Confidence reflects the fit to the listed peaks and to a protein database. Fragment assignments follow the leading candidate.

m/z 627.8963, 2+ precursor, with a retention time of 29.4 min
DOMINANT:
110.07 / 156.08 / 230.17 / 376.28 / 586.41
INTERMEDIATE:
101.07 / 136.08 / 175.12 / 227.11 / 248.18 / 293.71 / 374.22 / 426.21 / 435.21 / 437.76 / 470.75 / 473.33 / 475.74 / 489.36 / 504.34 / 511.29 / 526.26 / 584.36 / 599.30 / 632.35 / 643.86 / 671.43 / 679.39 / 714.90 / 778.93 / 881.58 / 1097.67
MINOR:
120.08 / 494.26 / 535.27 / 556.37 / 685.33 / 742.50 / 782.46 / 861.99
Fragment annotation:
376.28 → y_1
473.33 → y_2
671.43 → y_4
374.22 → b_2
584.36 → b_4
782.46 → b_6
556.37 → y_3-H2O
230.17 → cleaved tag
Putative peptide: (tmt)-GSPLPTPK(tmt) [98%]
Mods: a TMT 6/10/11-plex tag on the N-terminus and a TMT 6/10/11-plex tag on K8
Elemental formula: C52[13C]8H101N11[15N]2O15
Theoretical neutral mass: 1253.7749 Da
Precursor error: +2.5 ppm
Matched intensity: 28%
Bond coverage: 4 of 7
Source protein: Serine/threonine-protein kinase BRSK2 (Brsk2, D3ZML2)
Residues: 439-446
Taxon: Rattus norvegicus

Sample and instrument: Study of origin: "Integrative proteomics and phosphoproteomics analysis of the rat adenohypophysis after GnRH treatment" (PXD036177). Derived from Rattus norvegicus. Peptides were produced with trypsin as the protease. Note that the data were acquired on Q Exactive HF with HCD fragmentation.